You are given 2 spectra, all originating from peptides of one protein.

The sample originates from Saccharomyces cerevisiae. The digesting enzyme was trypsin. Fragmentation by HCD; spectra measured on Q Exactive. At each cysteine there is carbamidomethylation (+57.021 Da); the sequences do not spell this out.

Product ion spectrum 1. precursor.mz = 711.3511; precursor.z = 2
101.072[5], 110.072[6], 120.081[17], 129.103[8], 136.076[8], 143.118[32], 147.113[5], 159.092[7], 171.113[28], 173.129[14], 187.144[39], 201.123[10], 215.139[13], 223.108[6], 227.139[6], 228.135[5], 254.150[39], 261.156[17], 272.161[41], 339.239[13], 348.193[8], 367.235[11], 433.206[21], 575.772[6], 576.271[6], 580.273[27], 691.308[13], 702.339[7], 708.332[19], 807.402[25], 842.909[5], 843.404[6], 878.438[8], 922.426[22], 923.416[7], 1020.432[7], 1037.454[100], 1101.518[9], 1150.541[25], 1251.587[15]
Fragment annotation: 147.113 is y1 +K, 261.156 is y3 +GG, 433.206 is y5 +GD, 580.273 is y6 +F, 708.332 is y7 +Q, 807.402 is y8 +V, 922.426 is y9 +D, 1037.454 is y10 +N[Deamidated], 1150.541 is y11 +L, 575.772 is y11++, 1251.587 is y12 +T, 171.113 is b2 +GL, 272.161 is b3 +T, 129.103 is y1-H2O, 691.308 is y7-NH3, 1020.432 is y10-NH3, 254.150 is b3-H2O, 367.235 is b4-H2O, 143.118 is a2, 702.339 is precursor-H2O++, 187.144 is internal-LT-CO, 215.139 is internal-LT, 228.135 is internal-VQ, 101.072 is imm Q, 120.081 is imm F, 576.271 is y11++ 13C
Likeliest peptide: GLTLN[Deamidated]DVQFGDGGK (98%)

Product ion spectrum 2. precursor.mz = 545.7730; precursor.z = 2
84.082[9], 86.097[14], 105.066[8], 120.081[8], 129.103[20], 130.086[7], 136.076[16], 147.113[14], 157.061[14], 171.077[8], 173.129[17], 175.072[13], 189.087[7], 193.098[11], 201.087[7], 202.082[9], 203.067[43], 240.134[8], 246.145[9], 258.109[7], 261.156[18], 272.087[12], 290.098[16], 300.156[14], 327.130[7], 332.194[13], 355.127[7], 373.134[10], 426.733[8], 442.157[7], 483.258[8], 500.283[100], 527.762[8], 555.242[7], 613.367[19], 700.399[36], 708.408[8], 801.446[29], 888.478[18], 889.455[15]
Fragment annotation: 147.113 is y1 +K, 261.156 is y2 +N, 332.194 is y3 +A, 500.283 is y5 +PA, 613.367 is y6 +L, 700.399 is y7 +S, 801.446 is y8 +T, 888.478 is y9 +S, 203.067 is b2 +SN[Deamidated], 290.098 is b3 +S, 129.103 is y1-H2O, 130.086 is y1-NH3, 483.258 is y5-NH3, 272.087 is b3-H2O, 373.134 is b4-H2O, 175.072 is a2, 171.077 is internal-ST-H2O, 189.087 is internal-ST, 240.134 is internal-PAA, 84.082 is imm K-NH3, 86.097 is imm L/I
Likeliest peptide: SN[Deamidated]STSLPAANK (95%)

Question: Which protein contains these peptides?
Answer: Enhancer of mRNA-decapping protein 3 (EDC3, P39998).

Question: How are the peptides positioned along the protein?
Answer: GLTLNDVQFGDGGK (30-43), SNSTSLPAANK (259-269).

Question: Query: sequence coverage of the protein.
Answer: 25/551 residues (5%).